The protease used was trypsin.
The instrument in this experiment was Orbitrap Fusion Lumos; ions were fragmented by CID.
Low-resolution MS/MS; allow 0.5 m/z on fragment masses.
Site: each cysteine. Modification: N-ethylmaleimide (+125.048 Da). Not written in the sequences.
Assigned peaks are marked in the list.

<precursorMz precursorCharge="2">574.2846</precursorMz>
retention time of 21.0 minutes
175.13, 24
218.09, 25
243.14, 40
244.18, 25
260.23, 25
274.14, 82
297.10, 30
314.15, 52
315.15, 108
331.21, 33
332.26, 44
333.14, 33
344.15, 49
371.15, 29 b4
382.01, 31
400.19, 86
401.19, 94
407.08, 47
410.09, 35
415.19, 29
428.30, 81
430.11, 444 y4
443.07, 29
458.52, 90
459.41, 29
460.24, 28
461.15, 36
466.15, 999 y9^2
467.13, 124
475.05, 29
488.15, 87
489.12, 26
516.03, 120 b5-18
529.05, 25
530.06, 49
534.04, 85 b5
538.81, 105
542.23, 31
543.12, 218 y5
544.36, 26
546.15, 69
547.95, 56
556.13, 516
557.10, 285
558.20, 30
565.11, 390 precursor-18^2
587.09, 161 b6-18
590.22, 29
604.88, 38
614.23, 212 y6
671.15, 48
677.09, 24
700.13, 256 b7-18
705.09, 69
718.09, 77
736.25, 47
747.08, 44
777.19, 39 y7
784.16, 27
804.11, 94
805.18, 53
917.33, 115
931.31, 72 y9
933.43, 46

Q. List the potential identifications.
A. ESPGYALPEGK (prob. 99%)

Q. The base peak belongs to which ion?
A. The ion y9^2 gives the peak at m/z 466.15; it corresponds to the last 9 residues (PGYALPEGK), charge 2+.

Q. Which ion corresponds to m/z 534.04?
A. m/z 534.04 = b5; the first 5 residues (ESPGY), charge 1+.

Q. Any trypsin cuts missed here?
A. No missed sites.

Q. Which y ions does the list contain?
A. y4, y5, y6, y7 and y9.